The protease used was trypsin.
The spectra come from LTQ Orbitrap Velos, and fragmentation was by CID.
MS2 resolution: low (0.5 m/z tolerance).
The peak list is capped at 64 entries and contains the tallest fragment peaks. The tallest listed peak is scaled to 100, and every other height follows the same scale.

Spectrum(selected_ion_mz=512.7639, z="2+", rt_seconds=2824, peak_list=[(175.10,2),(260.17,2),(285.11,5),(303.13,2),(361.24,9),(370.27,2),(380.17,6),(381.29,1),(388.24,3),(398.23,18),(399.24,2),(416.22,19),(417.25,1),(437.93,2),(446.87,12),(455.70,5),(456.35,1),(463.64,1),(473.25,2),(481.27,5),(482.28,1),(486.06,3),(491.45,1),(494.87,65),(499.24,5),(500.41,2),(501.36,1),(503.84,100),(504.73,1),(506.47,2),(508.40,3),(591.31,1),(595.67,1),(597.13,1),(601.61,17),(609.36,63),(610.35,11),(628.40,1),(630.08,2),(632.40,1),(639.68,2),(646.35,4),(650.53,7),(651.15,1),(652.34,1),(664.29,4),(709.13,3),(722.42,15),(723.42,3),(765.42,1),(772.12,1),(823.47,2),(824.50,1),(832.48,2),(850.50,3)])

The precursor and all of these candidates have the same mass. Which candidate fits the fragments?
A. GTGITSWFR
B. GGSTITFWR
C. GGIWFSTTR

Answer: B, GGSTITFWR. Matches among the b and y ions: 4 for A, 11 for B and 4 for C.

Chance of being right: 99%
Annotation:
y1	175.10
y2	361.24
y3	508.40
y4	609.36
y5	722.42
y6	823.47
y7(2+)	455.70
b5	416.22
b7	664.29
b8	850.50
y7-18(2+)	446.87
b4-18	285.11
b5-18	398.23
b6-18	499.24
b7-18	646.35
a5	388.24
parent-18(2+)	503.84
b5-18 M+1	399.24
b5 M+1	417.25
b6-18 M+1	500.41
y4 M+1	610.35
y5 M+1	723.42
y6 M+1	824.50